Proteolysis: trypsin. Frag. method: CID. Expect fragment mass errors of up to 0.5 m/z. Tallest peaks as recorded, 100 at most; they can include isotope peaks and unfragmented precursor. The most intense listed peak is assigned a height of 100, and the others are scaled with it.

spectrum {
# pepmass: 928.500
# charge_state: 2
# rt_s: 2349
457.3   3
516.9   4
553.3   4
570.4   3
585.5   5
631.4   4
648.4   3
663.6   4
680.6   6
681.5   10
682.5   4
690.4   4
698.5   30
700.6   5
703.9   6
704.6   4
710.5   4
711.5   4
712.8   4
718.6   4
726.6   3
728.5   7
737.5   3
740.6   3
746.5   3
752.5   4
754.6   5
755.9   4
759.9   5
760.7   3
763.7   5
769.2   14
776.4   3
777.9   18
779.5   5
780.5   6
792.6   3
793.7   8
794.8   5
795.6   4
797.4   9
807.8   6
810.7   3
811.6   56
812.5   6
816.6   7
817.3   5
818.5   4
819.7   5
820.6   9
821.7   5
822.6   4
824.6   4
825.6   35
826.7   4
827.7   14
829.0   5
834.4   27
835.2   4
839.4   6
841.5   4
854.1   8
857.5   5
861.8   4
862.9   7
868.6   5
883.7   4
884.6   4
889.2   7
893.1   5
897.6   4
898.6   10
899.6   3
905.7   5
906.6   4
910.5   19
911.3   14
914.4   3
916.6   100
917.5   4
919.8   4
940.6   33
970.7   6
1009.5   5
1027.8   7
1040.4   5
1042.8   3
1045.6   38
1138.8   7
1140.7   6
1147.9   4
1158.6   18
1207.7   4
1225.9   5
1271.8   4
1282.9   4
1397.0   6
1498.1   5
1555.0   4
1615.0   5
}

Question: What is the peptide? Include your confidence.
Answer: LKAGNTIIEPTSGNTGIGL
Confidence: secure, 99%

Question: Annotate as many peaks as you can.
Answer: 916.6 = y10; 811.6 = b8; 1045.6 = y11; 825.6 = b17-H2O(2+); 940.6 = b9; 698.5 = b7; 834.4 = b17(2+); 1158.6 = y12; 777.9 = b16(2+); 769.2 = b16-H2O(2+); 681.5 = b7-NH3; 898.6 = y10-H2O; 1138.8 = b11; 1140.7 = y12-H2O; 1397.0 = b14; 812.5 = b8 13C; 1225.9 = b12; 585.5 = b6; 1271.8 = y13; 682.5 = b7-NH3 13C; 917.5 = y10 13C; 718.6 = y8; 1555.0 = b16; 1207.7 = b12-H2O; 631.4 = y7; 899.6 = y10-H2O 13C

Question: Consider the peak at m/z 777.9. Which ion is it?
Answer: That's b16(2+) at m/z 777.9, in other words the first 16 residues (LKAGNTIIEPTSGNTG), charge 2+.

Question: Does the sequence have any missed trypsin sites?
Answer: missed=1; after K2.